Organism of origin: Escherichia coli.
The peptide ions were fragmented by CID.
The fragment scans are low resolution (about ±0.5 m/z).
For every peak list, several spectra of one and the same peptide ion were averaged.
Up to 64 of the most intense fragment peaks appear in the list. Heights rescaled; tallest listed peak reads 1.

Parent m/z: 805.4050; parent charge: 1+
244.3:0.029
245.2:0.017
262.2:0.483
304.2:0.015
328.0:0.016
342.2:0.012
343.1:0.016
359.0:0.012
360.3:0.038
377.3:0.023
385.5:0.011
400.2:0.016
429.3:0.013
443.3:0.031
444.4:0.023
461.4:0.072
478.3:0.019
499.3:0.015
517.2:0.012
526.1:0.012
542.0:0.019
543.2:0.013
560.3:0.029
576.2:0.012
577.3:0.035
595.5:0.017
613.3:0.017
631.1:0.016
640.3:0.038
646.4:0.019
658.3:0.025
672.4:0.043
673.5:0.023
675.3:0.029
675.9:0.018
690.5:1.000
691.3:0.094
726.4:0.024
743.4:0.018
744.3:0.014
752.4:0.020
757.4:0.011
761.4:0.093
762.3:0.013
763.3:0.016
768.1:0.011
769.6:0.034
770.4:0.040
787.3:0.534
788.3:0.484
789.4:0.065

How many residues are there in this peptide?
7 residues.

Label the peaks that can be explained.
262.2: y(2) +SR | 690.5: y(6) | 787.3: prec-H2O

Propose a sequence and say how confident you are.
DIVTDSR 99%

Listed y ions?
y2 and y6.

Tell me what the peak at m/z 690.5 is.
Identity of m/z 690.5: y(6) - the last 6 residues (IVTDSR), charge 1+.

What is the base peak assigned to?
m/z 690.5 = y(6); the last 6 residues (IVTDSR), charge 1+.